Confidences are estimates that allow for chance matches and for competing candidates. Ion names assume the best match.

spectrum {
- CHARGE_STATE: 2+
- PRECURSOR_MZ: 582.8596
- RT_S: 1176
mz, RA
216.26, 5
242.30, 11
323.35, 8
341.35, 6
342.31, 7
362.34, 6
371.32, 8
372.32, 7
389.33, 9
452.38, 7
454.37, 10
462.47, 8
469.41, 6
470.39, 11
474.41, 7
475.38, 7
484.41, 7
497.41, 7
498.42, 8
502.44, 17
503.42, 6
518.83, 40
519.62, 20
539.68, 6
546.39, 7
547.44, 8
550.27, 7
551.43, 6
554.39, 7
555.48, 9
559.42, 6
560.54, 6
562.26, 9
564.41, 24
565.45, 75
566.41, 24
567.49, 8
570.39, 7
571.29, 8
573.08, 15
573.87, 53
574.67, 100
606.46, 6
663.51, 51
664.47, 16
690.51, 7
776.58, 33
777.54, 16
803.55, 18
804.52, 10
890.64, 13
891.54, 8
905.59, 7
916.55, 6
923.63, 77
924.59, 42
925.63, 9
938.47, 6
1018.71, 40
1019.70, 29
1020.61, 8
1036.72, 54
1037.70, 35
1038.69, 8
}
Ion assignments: 362.34: y3 +SKK, 475.38: y4 +I, 606.46: y5 +M, 663.51: y6 +G, 776.58: y7 +I, 923.63: y8 +F, 462.47: y8^2, 1036.72: y9 +L, 518.83: y9^2, 242.30: b2 +KL, 389.33: b3 +F, 502.44: b4 +I, 559.42: b5 +G, 690.51: b6 +M, 803.55: b7 +I, 890.64: b8 +S, 1018.71: b9 +K, 323.35: y6-H2O^2, 905.59: y8-H2O, 371.32: b3-H2O, 484.41: b4-H2O, 474.41: a4, 573.87: precursor-H2O^2, 503.42: b4+i, 664.47: y6+i, 777.54: y7+i, 804.52: b7+i, 891.54: b8+i, 924.59: y8+i, 1037.70: y9+i
Best candidate: KLFIGMISKK
Confidence: near certain
PTMs: none | Chemical formula: C55H97N13O12S | Monoisotopic mass: 1163.7100 Da | Error: -4.6 ppm | From protein: CUGBP Elav-like family member 1 (CELF1, Q92879) | Location: 109-118 | Order not fixed by the main ion series: none

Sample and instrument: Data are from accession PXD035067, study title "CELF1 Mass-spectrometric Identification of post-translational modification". Source organism: Homo sapiens. The sample: strain: MCF-10A; material: cells, GFP-CELF1 immunoprecipitate gel band; genotype: overexpression of GFP-tagged wild-type CELF1; extract: trypsin digest. Protein cleavage by trypsin. The mass spectrometer used was Orbitrap Fusion Lumos, with CID as the fragmentation method. The fragment scans are low resolution (about ±0.5 m/z).